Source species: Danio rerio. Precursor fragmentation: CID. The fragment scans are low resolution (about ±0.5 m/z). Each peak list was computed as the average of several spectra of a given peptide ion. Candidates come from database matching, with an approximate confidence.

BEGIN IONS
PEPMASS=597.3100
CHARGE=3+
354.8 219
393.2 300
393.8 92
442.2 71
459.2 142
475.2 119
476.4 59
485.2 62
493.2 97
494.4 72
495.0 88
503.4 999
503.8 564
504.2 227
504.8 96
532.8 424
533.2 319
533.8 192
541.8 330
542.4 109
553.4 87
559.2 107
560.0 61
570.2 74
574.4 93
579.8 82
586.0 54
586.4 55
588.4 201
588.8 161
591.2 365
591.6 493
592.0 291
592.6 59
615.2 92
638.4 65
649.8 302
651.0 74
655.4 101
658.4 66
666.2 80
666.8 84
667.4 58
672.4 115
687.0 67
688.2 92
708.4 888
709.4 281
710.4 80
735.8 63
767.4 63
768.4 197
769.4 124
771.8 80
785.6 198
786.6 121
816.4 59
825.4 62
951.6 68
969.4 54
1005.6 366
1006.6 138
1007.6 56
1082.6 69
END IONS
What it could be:
1. AANMAGVGIPSLPSETFK - very likely
Molecular formula: C79H128N20O25S | Residues the ladder does not order: A1-A5, G6-V7, P10-S11, P13-K18
Identified fragments: 503.4 (y9++), 708.4 (y6), 591.6 (precursor-H2O+++), 532.8 (b12-H2O++), 1005.6 (y9), 541.8 (b12++), 393.2 (b9++), 709.4 (y6 13C), 354.8 (y6++), 588.4 (y11++), 785.6 (b9), 459.2 (b5), 1006.6 (y9 13C), 786.6 (b9 13C), 672.4 (b8), 655.4 (b8-NH3), 615.2 (b7), 666.8 (y13++), 1082.6 (b12), 951.6 (b11-H2O), 485.2 (b11++), 969.4 (b11)